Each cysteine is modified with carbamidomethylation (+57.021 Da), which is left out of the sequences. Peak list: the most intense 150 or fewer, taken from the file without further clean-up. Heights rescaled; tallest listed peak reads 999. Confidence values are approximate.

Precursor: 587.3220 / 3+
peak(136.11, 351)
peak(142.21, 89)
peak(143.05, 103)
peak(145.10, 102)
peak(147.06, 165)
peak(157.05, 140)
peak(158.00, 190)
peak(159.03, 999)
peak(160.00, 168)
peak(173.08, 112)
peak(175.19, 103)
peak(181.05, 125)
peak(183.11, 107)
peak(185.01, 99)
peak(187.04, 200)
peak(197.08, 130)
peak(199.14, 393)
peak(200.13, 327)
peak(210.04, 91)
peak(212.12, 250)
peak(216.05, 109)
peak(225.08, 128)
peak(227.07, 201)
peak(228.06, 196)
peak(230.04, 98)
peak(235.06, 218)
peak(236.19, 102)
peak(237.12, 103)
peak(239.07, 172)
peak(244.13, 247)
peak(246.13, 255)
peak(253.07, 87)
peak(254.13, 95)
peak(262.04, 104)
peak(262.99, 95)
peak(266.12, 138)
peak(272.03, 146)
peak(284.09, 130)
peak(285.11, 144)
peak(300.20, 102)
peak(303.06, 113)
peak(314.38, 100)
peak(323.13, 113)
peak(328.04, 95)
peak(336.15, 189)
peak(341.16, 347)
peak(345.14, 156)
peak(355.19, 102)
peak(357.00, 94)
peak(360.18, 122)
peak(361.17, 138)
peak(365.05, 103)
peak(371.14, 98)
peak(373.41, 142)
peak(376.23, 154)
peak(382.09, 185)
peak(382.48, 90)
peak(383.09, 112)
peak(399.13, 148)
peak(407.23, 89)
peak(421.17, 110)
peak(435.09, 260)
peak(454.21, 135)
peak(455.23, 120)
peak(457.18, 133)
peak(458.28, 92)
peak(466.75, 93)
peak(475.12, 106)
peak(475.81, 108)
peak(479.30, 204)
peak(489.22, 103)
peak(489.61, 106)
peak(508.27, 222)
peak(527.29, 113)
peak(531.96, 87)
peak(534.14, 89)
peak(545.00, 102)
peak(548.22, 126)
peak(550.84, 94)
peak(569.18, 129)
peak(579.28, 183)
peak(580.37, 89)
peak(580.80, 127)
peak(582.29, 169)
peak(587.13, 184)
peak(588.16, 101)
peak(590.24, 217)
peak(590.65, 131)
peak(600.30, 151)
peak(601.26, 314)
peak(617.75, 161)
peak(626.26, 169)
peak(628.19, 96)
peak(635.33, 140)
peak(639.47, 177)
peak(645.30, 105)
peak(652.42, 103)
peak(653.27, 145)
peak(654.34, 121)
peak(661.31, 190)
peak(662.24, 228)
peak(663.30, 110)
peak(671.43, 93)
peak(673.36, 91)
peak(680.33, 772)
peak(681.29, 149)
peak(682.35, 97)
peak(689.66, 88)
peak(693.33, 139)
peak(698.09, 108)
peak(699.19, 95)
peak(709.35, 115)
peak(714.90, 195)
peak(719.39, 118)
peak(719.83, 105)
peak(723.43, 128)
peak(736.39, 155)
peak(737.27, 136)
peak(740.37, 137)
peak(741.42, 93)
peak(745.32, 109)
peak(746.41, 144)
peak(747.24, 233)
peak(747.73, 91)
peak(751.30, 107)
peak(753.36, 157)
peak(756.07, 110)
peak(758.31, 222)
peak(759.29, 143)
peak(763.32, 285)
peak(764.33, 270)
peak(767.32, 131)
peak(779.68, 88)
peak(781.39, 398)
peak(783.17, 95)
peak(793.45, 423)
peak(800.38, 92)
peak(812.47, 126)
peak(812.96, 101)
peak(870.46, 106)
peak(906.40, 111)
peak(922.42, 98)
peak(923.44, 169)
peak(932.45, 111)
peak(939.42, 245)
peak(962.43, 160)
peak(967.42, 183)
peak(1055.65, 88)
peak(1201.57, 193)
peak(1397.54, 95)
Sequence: QNRPPSTWLTAYVVK
Certainty: firm, 99%
Formula: C81H126N22O22; Precursor error: +1.4 ppm; Matched intensity: 21%; Neutral mass: 1758.944 Da
Marked peaks: y1 +K = 147.06, y2 +V = 246.13, y3 +V = 345.14, y4 +Y = 508.27, y5 +A = 579.28, y7 +LT = 793.45, b3 +QNR = 399.13, b7 = 781.39, b8 +W = 967.42, b2-H2O = 225.08, a3 = 371.14, b6^2+ or y6^2+ = 341.16, y6 or b6 = 680.33, imm. Y = 136.11, imm. W = 159.03, y5 isotope = 580.37

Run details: Digestion was done with trypsin. The data were collected using HCD fragmentation. The fragment scans are low resolution (about ±0.5 m/z).